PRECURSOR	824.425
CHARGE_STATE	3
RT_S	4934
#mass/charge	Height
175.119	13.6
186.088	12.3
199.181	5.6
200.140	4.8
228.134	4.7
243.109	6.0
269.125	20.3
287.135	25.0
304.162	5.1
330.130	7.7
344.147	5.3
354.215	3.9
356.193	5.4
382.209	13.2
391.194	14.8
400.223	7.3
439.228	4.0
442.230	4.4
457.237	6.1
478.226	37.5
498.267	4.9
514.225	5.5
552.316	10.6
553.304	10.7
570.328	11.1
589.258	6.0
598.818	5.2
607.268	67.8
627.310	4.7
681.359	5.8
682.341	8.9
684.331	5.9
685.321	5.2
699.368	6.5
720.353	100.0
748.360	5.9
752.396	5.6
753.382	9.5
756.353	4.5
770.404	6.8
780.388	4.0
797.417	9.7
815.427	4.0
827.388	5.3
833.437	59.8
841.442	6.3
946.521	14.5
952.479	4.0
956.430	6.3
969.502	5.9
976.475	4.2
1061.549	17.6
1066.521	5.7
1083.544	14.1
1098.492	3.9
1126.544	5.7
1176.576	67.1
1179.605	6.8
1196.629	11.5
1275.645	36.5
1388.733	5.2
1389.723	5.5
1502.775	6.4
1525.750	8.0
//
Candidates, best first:
1) ANTIGLEAAQNLVDDLLIESSER (0.99)
Modifications: none; Molecular formula: C104H175N29O40; Monoisotopic mass: 2470.2551 Da; Backbone bonds with an ion: 21 of 22; Protein: Type II toxin-antitoxin system RelE/ParE family toxin (GPY51_11420, A0A6L9JMU1); Residues: 23-45; Observed mass: 2470.253 Da; Stretches of unproven order: A1-N2
Explained peaks:
175.119	y1
304.162	y2
391.194	y3
478.226	y4
607.268	y5
720.353	y6
833.437	y7
946.521	y8
1061.549	y9
1176.576	y10
1275.645	y11
1388.733	y12
1502.775	y13
186.088	b2
287.135	b3
400.223	b4
457.237	b5
570.328	b6
699.368	b7
770.404	b8
841.442	b9
969.502	b10
1083.544	b11
1196.629	b12
1525.750	b15
589.258	y5-H2O
815.427	y7-H2O
269.125	b3-H2O
382.209	b4-H2O
439.228	b5-H2O
552.316	b6-H2O
553.304	b6-NH3
681.359	b7-H2O
682.341	b7-NH3
752.396	b8-H2O
753.382	b8-NH3
952.479	b10-NH3
1066.521	b11-NH3
1179.605	b12-NH3
200.140	int NL-CO
228.134	int NL
243.109	int QN
330.130	int VDD
344.147	int DDL
356.193	int QNL
442.230	int NLVD
1389.723	y12 isotope

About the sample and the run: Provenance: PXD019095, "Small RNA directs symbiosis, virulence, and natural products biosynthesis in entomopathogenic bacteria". organism=Photorhabdus laumondii. Peptides were generated by digestion with trypsin. Spectra were acquired on Q Exactive.